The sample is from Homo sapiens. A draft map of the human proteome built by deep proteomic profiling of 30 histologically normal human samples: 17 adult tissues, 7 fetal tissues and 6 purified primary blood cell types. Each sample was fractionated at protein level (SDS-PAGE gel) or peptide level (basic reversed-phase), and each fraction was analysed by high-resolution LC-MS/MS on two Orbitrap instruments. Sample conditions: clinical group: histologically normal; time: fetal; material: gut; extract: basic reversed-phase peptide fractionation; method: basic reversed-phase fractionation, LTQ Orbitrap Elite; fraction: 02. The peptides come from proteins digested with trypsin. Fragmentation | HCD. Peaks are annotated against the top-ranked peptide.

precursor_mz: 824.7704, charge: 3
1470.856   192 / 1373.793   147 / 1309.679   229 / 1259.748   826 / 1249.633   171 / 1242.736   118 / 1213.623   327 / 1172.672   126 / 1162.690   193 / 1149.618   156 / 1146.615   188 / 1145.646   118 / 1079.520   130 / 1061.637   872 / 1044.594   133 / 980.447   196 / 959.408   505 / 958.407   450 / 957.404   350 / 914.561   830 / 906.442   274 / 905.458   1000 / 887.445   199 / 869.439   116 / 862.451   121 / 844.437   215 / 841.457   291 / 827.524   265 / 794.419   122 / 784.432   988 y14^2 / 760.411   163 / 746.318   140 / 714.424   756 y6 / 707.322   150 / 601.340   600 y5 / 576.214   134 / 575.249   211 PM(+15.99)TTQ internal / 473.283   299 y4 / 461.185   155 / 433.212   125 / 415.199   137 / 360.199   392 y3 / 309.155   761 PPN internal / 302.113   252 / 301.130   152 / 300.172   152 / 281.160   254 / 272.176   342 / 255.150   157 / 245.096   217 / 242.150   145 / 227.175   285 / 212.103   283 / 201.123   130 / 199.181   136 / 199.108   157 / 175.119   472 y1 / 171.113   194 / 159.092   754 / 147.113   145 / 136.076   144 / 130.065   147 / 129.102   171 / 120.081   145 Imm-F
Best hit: KTTPM(+15.99)TTQPPNPTFSLLQIGQR
Confidence: 90%
Formula: C108H178N30O34S | Calculated monoisotopic mass: 2471.2842 Da | Explained intensity: 25% | Backbone bonds with an ion: 6 of 21 | Protein match: Calcium-activated chloride channel regulator 1 (CLCA1, A8K7I4) | Species: Homo sapiens | Residues the ladder does not order: K1-Q8, P9-L16, G20-Q21